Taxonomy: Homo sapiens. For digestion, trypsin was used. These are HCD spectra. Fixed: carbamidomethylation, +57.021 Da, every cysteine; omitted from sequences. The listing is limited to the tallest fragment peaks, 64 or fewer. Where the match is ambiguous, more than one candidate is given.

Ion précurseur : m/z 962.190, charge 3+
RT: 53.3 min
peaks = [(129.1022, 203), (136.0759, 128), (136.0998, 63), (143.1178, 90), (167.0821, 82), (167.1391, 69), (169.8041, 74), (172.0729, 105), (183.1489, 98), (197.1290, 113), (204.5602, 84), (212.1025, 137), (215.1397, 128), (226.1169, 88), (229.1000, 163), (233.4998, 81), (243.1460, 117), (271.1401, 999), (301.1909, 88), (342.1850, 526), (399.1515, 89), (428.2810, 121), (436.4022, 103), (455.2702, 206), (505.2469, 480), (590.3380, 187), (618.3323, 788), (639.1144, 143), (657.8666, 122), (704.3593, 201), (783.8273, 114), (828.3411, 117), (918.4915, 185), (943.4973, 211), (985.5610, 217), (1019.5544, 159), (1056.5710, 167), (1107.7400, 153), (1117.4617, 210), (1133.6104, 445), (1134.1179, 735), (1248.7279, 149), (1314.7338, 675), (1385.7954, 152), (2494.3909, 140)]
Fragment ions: [(129.1022, "y1-18"), (136.0759, "Imm-Y"), (183.1489, "a2"), (342.1850, "b3"), (455.2702, "b4"), (505.2469, "int. PMLY"), (590.3380, "a5"), (618.3323, "b5"), (657.8666, "y12^2+"), (918.4915, "y8"), (943.4973, "b8"), (1056.5710, "b9"), (1133.6104, "y21^2+"), (1134.1179, "y21^2+ iso1"), (1314.7338, "y12")]
Top hit: LPMLYPEVIQQVSAPVVTSTTQEKPK isolated at M+1, 0.90
PTMs: none | Elemental formula: C130H215N31O40S | Calculated monoisotopic mass: 2882.5463 Da | Matched intensity: 53% | Backbone bonds with an ion: 7 of 25 | Taxon: Homo sapiens | Observed mass: 2883.548 Da (M+1 peak) | Stretches of unproven order: L1-M3, P6-V8, Q10-A14, P15-T18, S19-K26